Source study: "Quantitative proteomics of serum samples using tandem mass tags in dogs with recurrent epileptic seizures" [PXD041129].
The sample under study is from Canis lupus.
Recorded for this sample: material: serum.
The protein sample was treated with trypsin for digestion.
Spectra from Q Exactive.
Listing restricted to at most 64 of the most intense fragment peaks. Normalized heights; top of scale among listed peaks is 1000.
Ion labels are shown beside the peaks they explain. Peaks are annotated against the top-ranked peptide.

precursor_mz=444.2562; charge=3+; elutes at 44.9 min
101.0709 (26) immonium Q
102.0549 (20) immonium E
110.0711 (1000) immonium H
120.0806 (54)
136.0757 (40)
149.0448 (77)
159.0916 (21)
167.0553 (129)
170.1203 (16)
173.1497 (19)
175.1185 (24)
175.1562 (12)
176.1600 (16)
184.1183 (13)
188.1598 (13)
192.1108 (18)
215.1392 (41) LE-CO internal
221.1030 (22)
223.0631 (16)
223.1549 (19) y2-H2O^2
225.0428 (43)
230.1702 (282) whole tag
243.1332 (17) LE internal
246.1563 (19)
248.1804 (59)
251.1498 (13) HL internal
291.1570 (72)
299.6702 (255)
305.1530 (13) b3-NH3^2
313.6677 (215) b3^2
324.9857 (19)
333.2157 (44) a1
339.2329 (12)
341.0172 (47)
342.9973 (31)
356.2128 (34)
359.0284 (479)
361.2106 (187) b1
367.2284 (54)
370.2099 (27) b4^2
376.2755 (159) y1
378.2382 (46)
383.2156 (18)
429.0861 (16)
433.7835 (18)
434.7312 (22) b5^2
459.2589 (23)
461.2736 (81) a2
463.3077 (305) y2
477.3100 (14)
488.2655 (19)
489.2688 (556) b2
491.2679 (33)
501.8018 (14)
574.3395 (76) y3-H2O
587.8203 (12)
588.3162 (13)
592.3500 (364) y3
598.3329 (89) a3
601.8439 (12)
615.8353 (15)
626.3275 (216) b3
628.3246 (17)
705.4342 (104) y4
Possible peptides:
1. [TMT6plex]-MQHLESK[TMT6plex]: secure, 99%
Chemical formula: C52[13C]8H101N13[15N]2O16S
Monoisotopic mass: 1329.7481 Da
Precursor error: -1.0 ppm
Share of listed intensity explained: 67%
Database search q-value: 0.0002
Precursor neutral mass: 1329.747 Da